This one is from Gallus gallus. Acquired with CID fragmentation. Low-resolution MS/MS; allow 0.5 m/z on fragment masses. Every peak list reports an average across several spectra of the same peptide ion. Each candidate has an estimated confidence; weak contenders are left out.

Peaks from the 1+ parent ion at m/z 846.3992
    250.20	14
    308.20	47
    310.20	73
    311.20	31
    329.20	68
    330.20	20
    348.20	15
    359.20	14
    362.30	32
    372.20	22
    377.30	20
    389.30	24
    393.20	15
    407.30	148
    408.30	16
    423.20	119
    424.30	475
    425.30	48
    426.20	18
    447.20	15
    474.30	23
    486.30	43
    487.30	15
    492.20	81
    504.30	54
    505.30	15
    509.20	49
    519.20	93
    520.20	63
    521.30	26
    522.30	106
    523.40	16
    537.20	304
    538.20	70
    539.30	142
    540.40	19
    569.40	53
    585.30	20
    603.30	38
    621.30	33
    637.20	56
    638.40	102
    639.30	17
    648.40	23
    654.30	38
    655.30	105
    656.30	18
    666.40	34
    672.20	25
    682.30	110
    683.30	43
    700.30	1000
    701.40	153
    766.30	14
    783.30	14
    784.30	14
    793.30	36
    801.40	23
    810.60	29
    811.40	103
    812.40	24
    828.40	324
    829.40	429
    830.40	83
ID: Q[Gln->pyro-Glu]PVDNYK
P(correct): 0.99
Could also be: none
Mods: cyclisation to pyroglutamate on Q1
Intensity explained: 68%
Cleavages seen: 5 of 6
Species: Gallus gallus
Residues the ladder does not order: Q1-P2
Peak annotations: 407.30 y3-NH3, 408.30 y3-NH3 isotope, 423.20 b4, 424.30 y3, 425.30 y3 isotope, 519.20 b5-H2O, 537.20 b5, 538.20 b5 isotope, 539.30 y4, 540.40 y4 isotope, 638.40 y5, 639.30 y5 isotope, 682.30 b6-H2O, 683.30 b6-H2O isotope, 700.30 b6, 701.40 b6 isotope, 828.40 p-H2O, 829.40 p-NH3